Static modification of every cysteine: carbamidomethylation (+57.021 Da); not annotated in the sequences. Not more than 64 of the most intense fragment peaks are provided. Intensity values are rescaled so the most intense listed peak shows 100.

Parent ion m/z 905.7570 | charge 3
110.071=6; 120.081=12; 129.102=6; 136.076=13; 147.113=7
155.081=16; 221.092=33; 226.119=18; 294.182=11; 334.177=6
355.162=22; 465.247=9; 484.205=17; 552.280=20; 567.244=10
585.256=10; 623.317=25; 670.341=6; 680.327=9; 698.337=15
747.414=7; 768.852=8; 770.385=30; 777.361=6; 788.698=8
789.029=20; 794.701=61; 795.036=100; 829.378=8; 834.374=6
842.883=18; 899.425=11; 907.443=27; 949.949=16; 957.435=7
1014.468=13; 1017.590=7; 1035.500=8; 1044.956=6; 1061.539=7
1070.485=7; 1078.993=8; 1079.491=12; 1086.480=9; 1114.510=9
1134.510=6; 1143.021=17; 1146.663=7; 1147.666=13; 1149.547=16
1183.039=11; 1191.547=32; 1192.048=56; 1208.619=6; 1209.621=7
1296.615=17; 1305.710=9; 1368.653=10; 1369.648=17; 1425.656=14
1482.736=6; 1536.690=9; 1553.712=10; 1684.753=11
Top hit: YGLPGAEETLMQEFNQHFASGNFK
Probability correct: 99%
Also possible: none
PTMs: none
Calculated mass: 2714.2435 Da
Precursor error: +2.1 ppm
Bond coverage: 21 of 23
From protein: Clathrin heavy chain (TGME49_290950, S8G8J0)
Location: 385-408
Neutral mass: 2714.249 Da
Residues the ladder does not order: Y1-G2, G21-N22
Peak assignments: y1 147.113 | y2 294.182 | y4 465.247 | y5 552.280 | y6 623.317 | y7 770.385 | y8 907.443 | y9 1035.500 | y10 1149.547 | y11 1296.615 | y12 1425.656 | y13 1553.712 | y13 2+ 777.361 | y14 1684.753 | y14 2+ 842.883 | y15 2+ 899.425 | y16 2+ 949.949 | y17 2+ 1014.468 | y18 2+ 1078.993 | y19 2+ 1114.510 | y20 2+ 1143.021 | y21 2+ 1191.547 | y21 3+ 794.701 | b2 221.092 | b3 334.177 | y1-H2O 129.102 | y13-NH3 1536.690 | y13-NH3 2+ 768.852 | y14-NH3 2+ 834.374 | y18-NH3 2+ 1070.485 | y20-NH3 2+ 1134.510 | y21-NH3 2+ 1183.039 | internal PG 155.081 | internal PGA 226.119 | internal PGAE 355.162 | internal PGAEE 484.205 | internal PGAEET 585.256 | immonium H 110.071 | immonium F 120.081 | immonium Y 136.076 | y21 3+ iso1 795.036 | y18 2+ iso1 1079.491 | y21 2+ iso1 1192.048

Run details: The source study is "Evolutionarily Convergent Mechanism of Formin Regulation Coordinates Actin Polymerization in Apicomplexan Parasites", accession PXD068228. The sample originates from Toxoplasma gondii ME49. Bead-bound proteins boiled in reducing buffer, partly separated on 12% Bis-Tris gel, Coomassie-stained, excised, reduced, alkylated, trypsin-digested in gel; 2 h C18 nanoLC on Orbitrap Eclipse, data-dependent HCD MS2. Sample details: strain: ME49; extract: in-gel tryptic digest. Proteins were subjected to digestion with trypsin. Measured on Orbitrap Eclipse.